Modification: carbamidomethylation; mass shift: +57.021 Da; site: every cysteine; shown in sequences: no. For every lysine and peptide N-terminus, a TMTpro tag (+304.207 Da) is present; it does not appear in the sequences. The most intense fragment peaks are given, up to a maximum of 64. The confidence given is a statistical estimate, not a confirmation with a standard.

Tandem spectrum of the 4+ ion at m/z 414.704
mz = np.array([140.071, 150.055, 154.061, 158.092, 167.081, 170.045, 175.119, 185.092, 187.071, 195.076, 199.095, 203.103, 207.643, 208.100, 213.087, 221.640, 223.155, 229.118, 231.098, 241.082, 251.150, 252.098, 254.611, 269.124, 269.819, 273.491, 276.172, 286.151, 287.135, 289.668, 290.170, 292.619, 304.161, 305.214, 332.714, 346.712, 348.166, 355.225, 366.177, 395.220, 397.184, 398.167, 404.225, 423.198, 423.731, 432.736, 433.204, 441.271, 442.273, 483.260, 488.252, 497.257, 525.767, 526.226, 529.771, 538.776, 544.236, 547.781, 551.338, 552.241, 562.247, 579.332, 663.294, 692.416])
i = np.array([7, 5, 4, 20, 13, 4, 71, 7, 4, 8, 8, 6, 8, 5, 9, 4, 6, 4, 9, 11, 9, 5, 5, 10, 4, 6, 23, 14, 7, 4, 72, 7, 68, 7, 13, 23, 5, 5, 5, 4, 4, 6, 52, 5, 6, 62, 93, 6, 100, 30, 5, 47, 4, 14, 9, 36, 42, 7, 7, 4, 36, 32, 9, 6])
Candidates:
* HHLDGETEEER: 99%
Mods: only the fixed ones
Share of listed intensity explained: 79%
Backbone bonds with an ion: 10 of 10
Order taken from the database: none
Fragment ions:
| m/z | ion |
|---|---|
| 158.092 | y1-NH3 |
| 175.119 | y1 |
| 187.071 | int. GE |
| 203.103 | int. ET-CO |
| 208.100 | y3-H2O^2+ |
| 213.087 | int. ET-H2O |
| 221.640 | b1^2+ |
| 223.155 | int. HL-CO |
| 229.118 | int. LD |
| 231.098 | int. ET |
| 251.150 | int. HL |
| 269.819 | b4^3+ |
| 286.151 | y2-H2O |
| 287.135 | y2-NH3 |
| 290.170 | b2^2+ |
| 304.161 | y2 |
| 305.214 | intact tag |
| 346.712 | b3^2+ |
| 366.177 | int. HLD |
| 395.220 | b4-H2O^2+ |
| 404.225 | b4^2+ |
| 423.198 | int. HLDG |
| 423.731 | b5-H2O^2+ |
| 432.736 | b5^2+ |
| 433.204 | y3 |
| 442.273 | b1 |
| 488.252 | b6-H2O^2+ |
| 497.257 | b6^2+ |
| 538.776 | b7-H2O^2+ |
| 544.236 | y4-H2O |
| 547.781 | b7^2+ |
| 551.338 | a2 |
| 562.247 | y4 |
| 579.332 | b2 |
| 663.294 | y5 |
| 692.416 | b3 |

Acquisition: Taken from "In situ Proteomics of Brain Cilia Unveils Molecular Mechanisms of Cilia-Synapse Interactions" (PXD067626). The analysed material came from Mus musculus. Recorded for this sample: extract: streptavidin-enriched biotinylated proteins; fraction: fraction 2. Proteins were proteolysed with trypsin. Ions fragmented via HCD.